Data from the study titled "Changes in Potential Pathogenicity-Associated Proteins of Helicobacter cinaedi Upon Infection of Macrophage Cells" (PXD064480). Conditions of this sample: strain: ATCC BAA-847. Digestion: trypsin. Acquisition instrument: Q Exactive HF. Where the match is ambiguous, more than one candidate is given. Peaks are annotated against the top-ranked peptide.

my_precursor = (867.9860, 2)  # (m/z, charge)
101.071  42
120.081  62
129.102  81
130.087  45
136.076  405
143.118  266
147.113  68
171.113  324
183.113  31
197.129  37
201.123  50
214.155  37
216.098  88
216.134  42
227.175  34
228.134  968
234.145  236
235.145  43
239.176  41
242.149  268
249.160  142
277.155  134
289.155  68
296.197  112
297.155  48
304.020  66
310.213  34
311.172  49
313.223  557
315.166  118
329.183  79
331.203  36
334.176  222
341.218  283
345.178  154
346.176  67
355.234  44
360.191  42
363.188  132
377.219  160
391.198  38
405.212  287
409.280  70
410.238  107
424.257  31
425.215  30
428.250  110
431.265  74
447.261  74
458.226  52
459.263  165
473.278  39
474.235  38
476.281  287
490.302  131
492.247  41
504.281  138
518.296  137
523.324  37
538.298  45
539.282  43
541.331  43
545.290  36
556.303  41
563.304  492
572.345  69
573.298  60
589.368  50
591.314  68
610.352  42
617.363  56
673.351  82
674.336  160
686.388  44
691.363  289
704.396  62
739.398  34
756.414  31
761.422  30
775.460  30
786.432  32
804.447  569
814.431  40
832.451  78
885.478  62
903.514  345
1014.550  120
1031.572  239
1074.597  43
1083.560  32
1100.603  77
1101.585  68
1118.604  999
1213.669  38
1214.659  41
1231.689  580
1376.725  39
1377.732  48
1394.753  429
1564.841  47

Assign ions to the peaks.
147.113,y1 +K
234.145,y2 +S
363.188,y3 +E
563.304,y5 +SL
691.363,y6 +Q
804.447,y7 +L
903.514,y8 +V
1031.572,y9 +Q
1118.604,y10 +S
1231.689,y11 +L
1394.753,y12 +Y
171.113,b2 +VA
228.134,b3 +G
341.218,b4 +L
504.281,b5 +Y
617.363,b6 +L
704.396,b7 +S
832.451,b8 +Q
129.102,y1-H2O
130.087,y1-NH3
216.134,y2-H2O
345.178,y3-H2O
545.290,y5-H2O
673.351,y6-H2O
674.336,y6-NH3
786.432,y7-H2O
1014.550,y9-NH3
1100.603,y10-H2O
1101.585,y10-NH3
1213.669,y11-H2O
1214.659,y11-NH3
1377.732,y12-NH3
686.388,b7-H2O
143.118,a2
313.223,a4
589.368,a6
183.113,internal LS-H2O
201.123,internal LS
214.155,internal LQ-CO
216.098,internal SQ
242.149,internal LQ
249.160,internal LY-CO
277.155,internal LY
297.155,internal SQV-H2O
311.172,internal LSQ-H2O
315.166,internal SQV
329.183,internal LSQ
334.176,internal GLY
405.212,internal AGLY
428.250,internal LSQV
447.261,internal GLYL
458.226,internal QSLE
492.247,internal YLSQ
101.071,imm(Q)
136.076,imm(Y)

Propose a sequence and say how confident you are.
VAGLYLSQVLQSLESK
Confidence: 99%
Other possibilities: n/a

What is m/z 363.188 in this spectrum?
The identity of the m/z 363.188 peak is y3: the last 3 residues (ESK), charge 1+.

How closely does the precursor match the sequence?
Using the theoretical m/z of 867.9855, one obtains an error of +0.6 ppm.

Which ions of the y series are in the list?
y1, y2, y3, y5, y6, y7, y8, y9, y10, y11 and y12.

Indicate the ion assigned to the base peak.
The peak at m/z 1118.604 is the ion y10, which here means the last 10 residues (SQVLQSLESK), charge 1+.